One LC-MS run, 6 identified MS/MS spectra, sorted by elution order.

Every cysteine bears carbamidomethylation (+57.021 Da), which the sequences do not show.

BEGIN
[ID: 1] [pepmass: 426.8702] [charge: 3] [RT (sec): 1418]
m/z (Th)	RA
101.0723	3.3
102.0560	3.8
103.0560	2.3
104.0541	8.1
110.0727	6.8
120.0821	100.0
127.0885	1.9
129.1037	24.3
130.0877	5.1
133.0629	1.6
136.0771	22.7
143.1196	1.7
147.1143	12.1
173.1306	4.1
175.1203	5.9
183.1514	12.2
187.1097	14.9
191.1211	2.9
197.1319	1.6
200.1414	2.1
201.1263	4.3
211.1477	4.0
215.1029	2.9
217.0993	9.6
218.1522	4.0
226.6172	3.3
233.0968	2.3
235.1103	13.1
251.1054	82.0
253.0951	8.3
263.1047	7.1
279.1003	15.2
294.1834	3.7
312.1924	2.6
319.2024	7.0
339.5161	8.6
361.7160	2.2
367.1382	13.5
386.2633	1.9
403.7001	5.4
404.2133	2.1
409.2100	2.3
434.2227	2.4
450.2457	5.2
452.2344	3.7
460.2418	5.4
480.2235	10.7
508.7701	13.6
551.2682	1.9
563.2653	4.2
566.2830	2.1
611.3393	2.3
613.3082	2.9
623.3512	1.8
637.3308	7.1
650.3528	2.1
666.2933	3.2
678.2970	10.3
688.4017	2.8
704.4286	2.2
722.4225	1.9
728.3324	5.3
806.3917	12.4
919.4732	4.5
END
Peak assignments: 147.1143 -> y1; 218.1522 -> y2; 319.2024 -> y3; 450.2457 -> y4; 613.3082 -> y5; 728.3324 -> y6; 253.0951 -> b2; 367.1382 -> b3; 480.2235 -> b4; 551.2682 -> b5; 666.2933 -> b6; 129.1037 -> y1-H2O; 130.0877 -> y1-NH3; 200.1414 -> y2-H2O; 201.1263 -> y2-NH3; 104.0541 -> immonium M; 110.0727 -> immonium H; 136.0771 -> immonium Y
Assignment: DHNIADYMTAK, 99%

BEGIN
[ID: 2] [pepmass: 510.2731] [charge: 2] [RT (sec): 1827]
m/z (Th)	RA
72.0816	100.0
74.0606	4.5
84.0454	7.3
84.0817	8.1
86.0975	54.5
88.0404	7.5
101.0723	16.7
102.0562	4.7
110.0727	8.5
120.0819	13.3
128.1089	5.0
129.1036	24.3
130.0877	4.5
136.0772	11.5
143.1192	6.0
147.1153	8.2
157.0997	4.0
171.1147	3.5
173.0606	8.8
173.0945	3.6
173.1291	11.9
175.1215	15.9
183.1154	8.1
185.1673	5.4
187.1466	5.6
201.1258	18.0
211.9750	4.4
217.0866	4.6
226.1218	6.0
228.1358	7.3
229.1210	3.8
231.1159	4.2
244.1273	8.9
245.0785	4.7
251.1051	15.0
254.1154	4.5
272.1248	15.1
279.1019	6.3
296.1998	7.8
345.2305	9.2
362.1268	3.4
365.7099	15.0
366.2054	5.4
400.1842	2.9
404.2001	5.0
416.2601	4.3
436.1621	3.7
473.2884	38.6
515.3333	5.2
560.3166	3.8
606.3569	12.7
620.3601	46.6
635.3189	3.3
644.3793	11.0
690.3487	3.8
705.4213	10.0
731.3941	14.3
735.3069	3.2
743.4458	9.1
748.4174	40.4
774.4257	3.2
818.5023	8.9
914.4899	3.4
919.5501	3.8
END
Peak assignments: 175.1215 -> y1; 345.2305 -> y3; 416.2601 -> y4; 473.2884 -> y5; 620.3601 -> y6; 748.4174 -> y7; 173.0606 -> b2; 272.1248 -> b3; 400.1842 -> b4; 731.3941 -> y7-NH3; 366.2054 -> y7-NH3++; 254.1154 -> b3-H2O; 88.0404 -> a1; 244.1273 -> a3; 129.1036 -> GV-CO internal; 143.1192 -> GI-CO internal; 157.0997 -> GV internal; 171.1147 -> GI internal; 228.1358 -> VQ internal; 404.2001 -> QFGA internal; 72.0816 -> immonium V; 84.0454 -> immonium Q-NH3; 86.0975 -> immonium L/I; 101.0723 -> immonium Q; 120.0819 -> immonium F
Assignment: DGVQFGAGIR, 99%

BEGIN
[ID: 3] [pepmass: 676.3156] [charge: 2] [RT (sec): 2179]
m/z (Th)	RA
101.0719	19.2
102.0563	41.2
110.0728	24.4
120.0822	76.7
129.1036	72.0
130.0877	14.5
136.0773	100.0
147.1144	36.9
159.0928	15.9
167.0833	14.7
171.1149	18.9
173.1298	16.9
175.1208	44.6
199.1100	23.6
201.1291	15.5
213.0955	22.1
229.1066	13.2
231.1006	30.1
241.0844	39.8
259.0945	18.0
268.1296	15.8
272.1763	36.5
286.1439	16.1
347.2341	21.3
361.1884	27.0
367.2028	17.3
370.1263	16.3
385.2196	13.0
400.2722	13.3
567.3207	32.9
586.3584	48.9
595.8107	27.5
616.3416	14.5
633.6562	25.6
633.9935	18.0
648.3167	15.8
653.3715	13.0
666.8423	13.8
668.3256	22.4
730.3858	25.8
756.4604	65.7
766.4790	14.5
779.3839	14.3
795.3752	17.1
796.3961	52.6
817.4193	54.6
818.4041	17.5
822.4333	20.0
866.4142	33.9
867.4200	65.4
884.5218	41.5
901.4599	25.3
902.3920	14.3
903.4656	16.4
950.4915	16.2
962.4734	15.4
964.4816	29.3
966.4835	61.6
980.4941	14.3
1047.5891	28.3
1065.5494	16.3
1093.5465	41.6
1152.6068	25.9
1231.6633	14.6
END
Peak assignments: 147.1144 -> y1; 347.2341 -> y3; 567.3207 -> y5; 730.3858 -> y6; 817.4193 -> y7; 964.4816 -> y8; 259.0945 -> b2; 129.1036 -> y1-H2O; 130.0877 -> y1-NH3; 241.0844 -> b2-H2O; 370.1263 -> b3-H2O; 102.0563 -> a1; 231.1006 -> a2; 120.0822 -> immonium F; 136.0773 -> immonium Y
Assignment: EEEFSYGYSLK, 99%

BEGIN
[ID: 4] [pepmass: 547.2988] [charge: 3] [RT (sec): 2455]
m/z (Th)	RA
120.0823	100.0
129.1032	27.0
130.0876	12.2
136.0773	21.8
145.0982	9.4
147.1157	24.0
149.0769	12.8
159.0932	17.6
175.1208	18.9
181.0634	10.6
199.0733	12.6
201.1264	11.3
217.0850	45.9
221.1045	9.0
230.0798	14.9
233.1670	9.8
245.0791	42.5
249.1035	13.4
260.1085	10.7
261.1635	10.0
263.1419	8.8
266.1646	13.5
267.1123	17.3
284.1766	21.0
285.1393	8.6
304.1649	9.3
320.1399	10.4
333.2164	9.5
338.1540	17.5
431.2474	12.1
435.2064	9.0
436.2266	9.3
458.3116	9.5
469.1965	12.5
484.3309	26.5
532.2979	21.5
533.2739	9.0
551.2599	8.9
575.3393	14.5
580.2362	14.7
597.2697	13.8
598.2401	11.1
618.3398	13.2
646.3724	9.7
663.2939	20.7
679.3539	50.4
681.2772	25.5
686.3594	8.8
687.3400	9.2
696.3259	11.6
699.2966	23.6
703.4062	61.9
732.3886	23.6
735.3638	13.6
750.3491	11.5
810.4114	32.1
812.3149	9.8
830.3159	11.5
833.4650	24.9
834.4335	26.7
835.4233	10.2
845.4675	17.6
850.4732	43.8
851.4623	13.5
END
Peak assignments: 175.1208 -> y1; 458.3116 -> y4; 618.3398 -> y5; 732.3886 -> y6; 845.4675 -> y7; 469.1965 -> b4; 597.2697 -> b5; 696.3259 -> b6; 580.2362 -> b5-NH3
Assignment: QPDQQVVINCAIVR, 90%

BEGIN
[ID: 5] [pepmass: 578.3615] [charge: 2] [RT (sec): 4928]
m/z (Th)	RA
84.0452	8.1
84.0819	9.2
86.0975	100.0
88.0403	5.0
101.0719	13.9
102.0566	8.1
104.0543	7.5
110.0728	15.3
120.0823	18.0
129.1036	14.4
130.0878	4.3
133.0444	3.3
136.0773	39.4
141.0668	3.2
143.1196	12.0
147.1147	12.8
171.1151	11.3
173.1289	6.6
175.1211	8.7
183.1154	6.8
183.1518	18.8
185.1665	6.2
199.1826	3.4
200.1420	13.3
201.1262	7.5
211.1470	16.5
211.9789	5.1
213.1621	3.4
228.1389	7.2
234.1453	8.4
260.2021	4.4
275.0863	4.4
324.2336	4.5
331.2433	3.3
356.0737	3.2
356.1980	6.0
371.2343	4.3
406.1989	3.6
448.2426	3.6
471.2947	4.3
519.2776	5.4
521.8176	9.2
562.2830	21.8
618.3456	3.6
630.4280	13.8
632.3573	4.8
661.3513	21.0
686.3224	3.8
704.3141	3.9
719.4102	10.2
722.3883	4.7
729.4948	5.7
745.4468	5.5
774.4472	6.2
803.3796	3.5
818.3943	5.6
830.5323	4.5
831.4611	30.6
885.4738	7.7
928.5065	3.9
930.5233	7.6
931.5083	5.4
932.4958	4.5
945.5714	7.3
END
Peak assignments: 147.1147 -> y1; 234.1453 -> y2; 406.1989 -> y4; 519.2776 -> y5; 618.3456 -> y6; 719.4102 -> y7; 945.5714 -> y9; 521.8176 -> y10++; 211.1470 -> b2; 324.2336 -> b3; 129.1036 -> y1-H2O; 130.0878 -> y1-NH3; 183.1518 -> a2; 371.2343 -> TVLG internal; 84.0819 -> immonium K-NH3; 86.0975 -> immonium L/I; 88.0403 -> immonium D
Assignment: IPIITVLGDSK, 95%

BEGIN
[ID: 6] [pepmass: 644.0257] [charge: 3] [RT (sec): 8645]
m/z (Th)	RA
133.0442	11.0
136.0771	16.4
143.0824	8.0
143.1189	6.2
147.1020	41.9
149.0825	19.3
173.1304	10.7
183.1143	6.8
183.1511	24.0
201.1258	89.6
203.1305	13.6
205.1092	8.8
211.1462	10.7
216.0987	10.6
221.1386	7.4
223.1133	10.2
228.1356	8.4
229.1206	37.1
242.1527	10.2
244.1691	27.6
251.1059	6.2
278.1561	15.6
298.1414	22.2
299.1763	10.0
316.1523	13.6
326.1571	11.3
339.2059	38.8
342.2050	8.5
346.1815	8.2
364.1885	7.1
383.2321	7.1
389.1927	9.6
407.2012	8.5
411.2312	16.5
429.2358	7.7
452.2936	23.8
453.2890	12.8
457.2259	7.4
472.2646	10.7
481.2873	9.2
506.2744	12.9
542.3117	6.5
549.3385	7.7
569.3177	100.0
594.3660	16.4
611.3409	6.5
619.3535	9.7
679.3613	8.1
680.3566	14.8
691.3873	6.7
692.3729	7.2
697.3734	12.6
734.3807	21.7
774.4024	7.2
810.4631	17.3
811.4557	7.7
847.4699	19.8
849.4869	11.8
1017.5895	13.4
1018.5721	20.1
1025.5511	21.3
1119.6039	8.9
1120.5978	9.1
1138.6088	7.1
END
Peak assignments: 244.1691 -> y2; 472.2646 -> y4; 569.3177 -> y5; 697.3734 -> y6; 810.4631 -> y7; 1025.5511 -> y9; 229.1206 -> b2; 316.1523 -> b3; 429.2358 -> b4; 542.3117 -> b5; 1120.5978 -> b10; 680.3566 -> y6-NH3; 298.1414 -> b3-H2O; 411.2312 -> b4-H2O; 611.3409 -> b6-H2O; 774.4024 -> b7-H2O; 201.1258 -> a2; 216.0987 -> SQ internal; 242.1527 -> QL internal; 251.1059 -> SY internal; 326.1571 -> PPM internal; 339.2059 -> LQP internal; 346.1815 -> LSY-H2O internal; 364.1885 -> LSY internal; 136.0771 -> immonium Y
Assignment: DLSILSYLSQLQPPMPK, 99%

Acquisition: Sample origin: Homo sapiens. Human proximal tubular HK-2 cells were exposed to sodium oxalate (with sodium selenite also studied) to investigate oxalate-induced injury and ferroptosis by label-free proteomics. These runs hold untreated HK-2 cells and sodium oxalate-treated cells, three replicates each. Recorded for this sample: strain: HK-2; material: cells. Protein digestion was performed with trypsin. Spectra were recorded on Q Exactive using HCD fragmentation.